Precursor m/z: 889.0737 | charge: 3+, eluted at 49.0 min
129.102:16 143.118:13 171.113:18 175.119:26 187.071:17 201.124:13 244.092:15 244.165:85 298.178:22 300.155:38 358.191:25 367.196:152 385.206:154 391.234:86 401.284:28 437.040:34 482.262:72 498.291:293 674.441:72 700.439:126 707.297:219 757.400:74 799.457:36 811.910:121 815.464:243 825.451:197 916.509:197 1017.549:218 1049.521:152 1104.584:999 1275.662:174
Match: SKESNEDEGEGEGGGVSTTDALDLLR - high, 90%
Molecular formula: C106H173N31O49
Calculated mass: 2664.1998 Da
Explained intensity: 48%
Cleavages seen: 7 of 25
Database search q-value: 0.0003
Protein match: protein-serine/threonine phosphatase (CHLRE_09g410600v5, A8J4N7)
Location: 118-143
Measured neutral mass: 2664.199 Da
Assigned peaks:
- y1, 175.12
- y3, 401.28
- y6, 700.44
- y7, 815.46
- y8, 916.51
- y9, 1017.55
- y10, 1104.58
- internal EG, 187.07
- internal NE, 244.09
- internal DAL, 300.16

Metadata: The sample originates from Chlamydomonas reinhardtii. The sample: material: cells, membrane-enriched pellet; treatment: control (UV-B blocked); time: 16 h; medium: High Salt Medium. The protease here was trypsin. The data come from Q Exactive HF.